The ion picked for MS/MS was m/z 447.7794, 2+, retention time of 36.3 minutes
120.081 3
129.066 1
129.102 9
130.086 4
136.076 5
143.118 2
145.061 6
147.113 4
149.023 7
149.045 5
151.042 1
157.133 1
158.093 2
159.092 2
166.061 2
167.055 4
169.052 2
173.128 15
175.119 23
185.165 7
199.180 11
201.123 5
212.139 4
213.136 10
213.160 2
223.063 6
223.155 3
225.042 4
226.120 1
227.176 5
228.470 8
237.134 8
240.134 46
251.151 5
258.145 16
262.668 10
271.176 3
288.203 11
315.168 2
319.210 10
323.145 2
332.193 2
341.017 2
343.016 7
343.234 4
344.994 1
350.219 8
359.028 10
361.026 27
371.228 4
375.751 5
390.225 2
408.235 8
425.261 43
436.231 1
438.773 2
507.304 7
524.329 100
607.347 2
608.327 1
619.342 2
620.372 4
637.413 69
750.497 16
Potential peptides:
  GSLIVHIR | near certain
Modifications: none; Molecular formula: C40H71N13O10; Monoisotopic mass: 893.5447 Da; Error: -0.5 ppm; Cleavages seen: 6 of 7; Neutral mass: 893.544 Da; Order not shown by the fragments: G1-S2
Ion assignments:
120.081 3 ?
129.066 1 ?
129.102 9 ?
130.086 4 ?
136.076 5 ?
143.118 2 ?
145.061 6 b2
147.113 4 ?
149.023 7 ?
149.045 5 ?
151.042 1 ?
157.133 1 ?
158.093 2 y1-NH3
159.092 2 ?
166.061 2 ?
167.055 4 ?
169.052 2 ?
173.128 15 SL-CO internal
175.119 23 y1
185.165 7 IV-CO internal
199.180 11 LI-CO internal
201.123 5 SL internal
212.139 4 ?
213.136 10 ?
213.160 2 IV internal
223.063 6 ?
223.155 3 HI-CO internal
225.042 4 ?
226.120 1 ?
227.176 5 LI internal
228.470 8 ?
237.134 8 VH internal
240.134 46 b3-H2O
251.151 5 HI internal
258.145 16 b3
262.668 10 y4²⁺
271.176 3 y2-NH3
288.203 11 y2
315.168 2 ?
319.210 10 y5²⁺
323.145 2 ?
332.193 2 ?
341.017 2 ?
343.016 7 ?
343.234 4 a4
344.994 1 ?
350.219 8 IVH internal
359.028 10 ?
361.026 27 ?
371.228 4 b4
375.751 5 y6²⁺
390.225 2 ?
408.235 8 y3-NH3
425.261 43 y3
436.231 1 ?
438.773 2 parent-H2O²⁺
507.304 7 y4-NH3
524.329 100 y4
607.347 2 ?
608.327 1 ?
619.342 2 ?
620.372 4 ?
637.413 69 y5
750.497 16 y6
Probably co-isolated: QGHIVAISSIQGK (3+), giving y1 at 147.113, b3 at 323.145, y3 at 332.193, b4 at 436.231, y6 at 619.342

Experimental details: organism=Homo sapiens. Digestion of the proteins employed trypsin. Instrument: Orbitrap Exploris 480 (fragmentation by HCD).